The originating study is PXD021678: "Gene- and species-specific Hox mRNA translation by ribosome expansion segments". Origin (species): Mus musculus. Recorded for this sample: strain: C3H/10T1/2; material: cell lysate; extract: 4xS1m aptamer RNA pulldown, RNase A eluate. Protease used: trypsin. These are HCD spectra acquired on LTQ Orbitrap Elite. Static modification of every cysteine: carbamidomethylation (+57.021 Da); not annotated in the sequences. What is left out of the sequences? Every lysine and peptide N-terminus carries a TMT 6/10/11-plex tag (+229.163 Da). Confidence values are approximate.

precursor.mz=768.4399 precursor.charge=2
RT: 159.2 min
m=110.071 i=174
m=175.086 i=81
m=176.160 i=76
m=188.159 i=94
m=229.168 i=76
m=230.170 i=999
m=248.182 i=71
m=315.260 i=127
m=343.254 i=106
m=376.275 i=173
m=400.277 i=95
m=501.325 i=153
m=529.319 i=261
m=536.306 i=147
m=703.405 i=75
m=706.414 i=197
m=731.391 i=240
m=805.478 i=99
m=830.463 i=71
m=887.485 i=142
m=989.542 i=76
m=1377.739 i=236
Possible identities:
* LGEW(+15.99)VGLCK (fairly confident)
Modified residues: oxidation on W4
Molecular formula: C64[13C]8H116N14[15N]2O18S
Explained intensity: 75%
Bonds covered: 8 of 8
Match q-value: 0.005
Protein's organism: Mus musculus
Fragment matches: whole tag (230.170) | b_3 (529.319) | b_4 (731.391) | y_4 (706.414) | y_1 (376.275) | a_3 (501.325) | y_2 (536.306) | b_6 (887.485) | a_1 (315.260) | b_1 (343.254) | y_5 (805.478) | b_2 (400.277) | b_5 (830.463)